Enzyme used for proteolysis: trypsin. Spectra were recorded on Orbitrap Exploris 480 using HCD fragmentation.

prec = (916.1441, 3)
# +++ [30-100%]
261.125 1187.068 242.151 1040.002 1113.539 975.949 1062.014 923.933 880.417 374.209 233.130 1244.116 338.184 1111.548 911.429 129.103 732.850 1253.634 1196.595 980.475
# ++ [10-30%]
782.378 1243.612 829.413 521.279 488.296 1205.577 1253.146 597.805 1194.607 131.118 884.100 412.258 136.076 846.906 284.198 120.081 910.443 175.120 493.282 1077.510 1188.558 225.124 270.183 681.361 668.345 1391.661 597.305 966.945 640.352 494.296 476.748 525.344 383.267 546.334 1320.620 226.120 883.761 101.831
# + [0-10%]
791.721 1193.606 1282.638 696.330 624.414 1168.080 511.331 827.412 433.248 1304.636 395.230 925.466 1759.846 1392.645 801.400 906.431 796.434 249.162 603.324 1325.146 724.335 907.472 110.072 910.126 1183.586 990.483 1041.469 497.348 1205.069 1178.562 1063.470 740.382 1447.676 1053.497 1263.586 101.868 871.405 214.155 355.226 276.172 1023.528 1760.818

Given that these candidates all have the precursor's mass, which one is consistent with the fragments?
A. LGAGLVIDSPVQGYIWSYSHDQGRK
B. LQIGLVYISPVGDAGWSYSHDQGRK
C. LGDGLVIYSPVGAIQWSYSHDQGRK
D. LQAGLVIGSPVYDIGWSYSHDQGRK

The answer is LQIGLVYISPVGDAGWSYSHDQGRK, option B. Matched b and y fragment ions: 14 for A, 23 for B, 10 for C and 10 for D.

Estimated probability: 99%
Peak labels: y4 at 488.296, y5 +D at 603.324, y6 +H at 740.382, y7 +S at 827.412, y8 +Y at 990.483, y9 +S at 1077.510, y10 +W at 1263.586, y11 +G at 1320.620, y12 +A at 1391.661, y12²⁺ at 696.330, y16 at 1759.846, y16²⁺ at 880.417, y17²⁺ +S at 923.933, y18²⁺ +I at 980.475, y19²⁺ +Y at 1062.014, y20²⁺ +V at 1111.548, y21²⁺ +L at 1168.080, y22²⁺ +G at 1196.595, y23²⁺ +I at 1253.146, b2 +LQ at 242.151, b4 +IG at 412.258, b5 +L at 525.344, b6 +V at 624.414, y1-H2O at 129.103, y16-H2O²⁺ at 871.405, y19-NH3²⁺ at 1053.497, y23-H2O²⁺ at 1244.116, b2-NH3 at 225.124, b4-NH3 at 395.230, a2 at 214.155, a5 at 497.348, precursor-H2O³⁺ at 910.126, internal-GLV at 270.183, internal-IGL at 284.198, internal-IGLV at 383.267, internal-GLVY at 433.248, imm. H at 110.072, imm. Y at 136.076